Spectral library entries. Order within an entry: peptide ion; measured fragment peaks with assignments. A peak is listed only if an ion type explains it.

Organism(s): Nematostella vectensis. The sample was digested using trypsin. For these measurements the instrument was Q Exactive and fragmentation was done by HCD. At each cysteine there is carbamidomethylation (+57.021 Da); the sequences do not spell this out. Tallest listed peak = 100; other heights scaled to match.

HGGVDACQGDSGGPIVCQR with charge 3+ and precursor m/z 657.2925
175.119 18 y1+
183.150 40 int PI-CO
211.144 13 int PI
269.125 30 b6++
303.177 18 y2+
349.140 13 b7++
351.178 15 b4+
386.710 48 y6++
441.679 13 b9++
463.208 97 y3+
466.206 37 b5+
509.245 14 a6+
519.228 14 b6-H2O+
537.242 69 b6+
562.277 100 y4+
675.364 18 y5+
697.273 42 b7+
772.413 95 y6+
825.329 23 b8+
829.432 38 y7+
882.350 13 b9+
886.454 59 y8+
973.486 45 y9+
997.371 19 b10+
1088.520 15 y10+
1141.422 12 b12+
1145.532 34 y11+
1198.454 30 b13+
Est. probability: 0.99

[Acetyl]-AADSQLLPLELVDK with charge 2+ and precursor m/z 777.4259
114.055 14 b1+
129.102 12 y1-H2O+
147.113 13 y1+
175.071 8 int DS-CO
185.092 22 b2+
187.071 25 int AD
203.066 8 int DS
211.144 7 int LP
216.098 15 int SQ
244.129 34 y2-H2O+
256.093 11 int ADS-H2O
262.140 15 y2+
272.124 7 a3+
274.103 12 int ADS
282.108 11 b3-H2O+
300.119 53 b3+
329.182 7 int SQL
331.125 10 int DSQ
340.187 15 int PLE
361.208 11 y3+
369.140 13 b4-H2O+
387.151 34 b4+
402.162 8 int ADSQ
453.271 22 int LPLE
474.293 15 y4+
497.197 24 b5-H2O+
515.207 29 b5+
552.340 11 int PLELV
628.293 36 b6+
667.366 10 int PLELVD
813.471 100 y7+
926.555 51 y8+
1039.640 28 y9+
Est. probability: 0.99

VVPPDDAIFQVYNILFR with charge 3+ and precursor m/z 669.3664
171.149 25 a2+
175.120 16 y1+
199.145 31 b2+
228.136 11 int QV
276.133 19 int FQ
278.112 13 int YN
322.187 19 y2+
425.164 18 int PPDD
435.272 24 y3+
548.354 22 y4+
609.286 85 int PPDDAI
662.398 59 y5+
825.464 100 y6+
904.471 51 y15++
924.529 55 y7+
1052.595 24 y8+
Est. probability: 0.99